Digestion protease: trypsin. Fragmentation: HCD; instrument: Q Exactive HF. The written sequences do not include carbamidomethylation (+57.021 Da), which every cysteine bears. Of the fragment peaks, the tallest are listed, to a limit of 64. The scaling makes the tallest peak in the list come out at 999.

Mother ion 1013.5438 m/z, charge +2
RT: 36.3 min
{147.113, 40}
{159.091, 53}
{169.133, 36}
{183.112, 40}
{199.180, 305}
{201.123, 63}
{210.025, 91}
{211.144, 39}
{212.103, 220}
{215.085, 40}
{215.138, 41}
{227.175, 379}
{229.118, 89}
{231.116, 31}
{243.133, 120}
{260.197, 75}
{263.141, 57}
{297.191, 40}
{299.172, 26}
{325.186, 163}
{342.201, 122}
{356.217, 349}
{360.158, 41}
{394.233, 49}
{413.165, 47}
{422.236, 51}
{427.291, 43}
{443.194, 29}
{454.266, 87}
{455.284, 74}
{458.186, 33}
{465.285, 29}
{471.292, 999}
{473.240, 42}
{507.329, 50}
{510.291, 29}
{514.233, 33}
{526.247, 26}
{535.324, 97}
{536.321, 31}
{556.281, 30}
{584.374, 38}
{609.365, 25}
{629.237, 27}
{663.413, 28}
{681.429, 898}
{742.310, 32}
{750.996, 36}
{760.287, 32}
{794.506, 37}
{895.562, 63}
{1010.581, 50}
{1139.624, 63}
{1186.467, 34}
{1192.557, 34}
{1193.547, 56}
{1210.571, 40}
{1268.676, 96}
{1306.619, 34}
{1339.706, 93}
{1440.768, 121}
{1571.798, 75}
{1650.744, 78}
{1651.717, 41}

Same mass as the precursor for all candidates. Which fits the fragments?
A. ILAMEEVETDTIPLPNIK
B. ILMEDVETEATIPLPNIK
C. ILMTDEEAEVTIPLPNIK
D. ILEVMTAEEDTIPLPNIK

Answer: D

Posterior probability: 0.99
Fragment assignments:
mz,ion
147.113,y1
199.180,a2
201.123,EV-28 internal
211.144,IP internal
212.103,PN internal
215.138,TI internal
227.175,b2
229.118,EV internal
231.116,VM internal
243.133,LE internal
260.197,y2
325.186,LPN internal
342.201,LEV internal
356.217,b3
360.158,EVM internal
422.236,PLPN internal
427.291,a4
454.266,y4-17
455.284,b4
471.292,y4
473.240,LEVM internal
535.324,PLPNI internal
584.374,y5
681.429,y6
794.506,y7
895.562,y8
1010.581,y9
1139.624,y10
1268.676,y11
1339.706,y12
1440.768,y13
1571.798,y14